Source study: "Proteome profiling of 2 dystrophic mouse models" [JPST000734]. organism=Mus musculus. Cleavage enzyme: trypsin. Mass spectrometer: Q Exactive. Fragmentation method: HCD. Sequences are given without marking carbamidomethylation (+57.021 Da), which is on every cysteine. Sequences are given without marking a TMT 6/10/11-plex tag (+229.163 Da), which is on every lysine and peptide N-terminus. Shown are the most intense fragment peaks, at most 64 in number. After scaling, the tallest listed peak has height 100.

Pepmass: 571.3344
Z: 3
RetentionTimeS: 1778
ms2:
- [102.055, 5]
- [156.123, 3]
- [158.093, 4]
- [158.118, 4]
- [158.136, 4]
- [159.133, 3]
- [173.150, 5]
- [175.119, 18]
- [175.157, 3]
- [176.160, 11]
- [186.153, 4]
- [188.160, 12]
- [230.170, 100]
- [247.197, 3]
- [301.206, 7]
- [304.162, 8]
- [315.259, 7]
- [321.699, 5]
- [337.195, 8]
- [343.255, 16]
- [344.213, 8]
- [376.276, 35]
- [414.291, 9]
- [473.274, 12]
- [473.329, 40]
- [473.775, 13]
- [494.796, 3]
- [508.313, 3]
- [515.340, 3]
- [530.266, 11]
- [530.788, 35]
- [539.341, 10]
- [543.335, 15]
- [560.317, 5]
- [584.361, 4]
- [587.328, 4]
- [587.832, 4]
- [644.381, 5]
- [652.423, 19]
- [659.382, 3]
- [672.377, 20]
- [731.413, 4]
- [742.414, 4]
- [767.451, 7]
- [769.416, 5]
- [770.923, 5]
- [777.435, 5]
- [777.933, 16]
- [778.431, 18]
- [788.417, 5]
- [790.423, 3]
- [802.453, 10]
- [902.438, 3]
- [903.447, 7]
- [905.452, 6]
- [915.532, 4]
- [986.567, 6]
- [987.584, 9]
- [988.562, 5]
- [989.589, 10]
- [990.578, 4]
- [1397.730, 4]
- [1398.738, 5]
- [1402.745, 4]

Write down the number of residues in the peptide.
Number of residues: 8.

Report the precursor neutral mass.
Neutral mass = 3 × (m/z − 1.00728) = 1710.981 Da.

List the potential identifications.
NEKDDLYK
ID confidence: 99%
Other possibilities: none in contention

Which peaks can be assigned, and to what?
230.170 tag ion
530.788 b5²⁺
376.276 y1
652.423 y3
473.775 b4²⁺ M+1
473.274 b4²⁺
539.341 y2
344.213 b1
767.451 y4
102.055 E immonium
587.832 b6²⁺ M+1
587.328 b6²⁺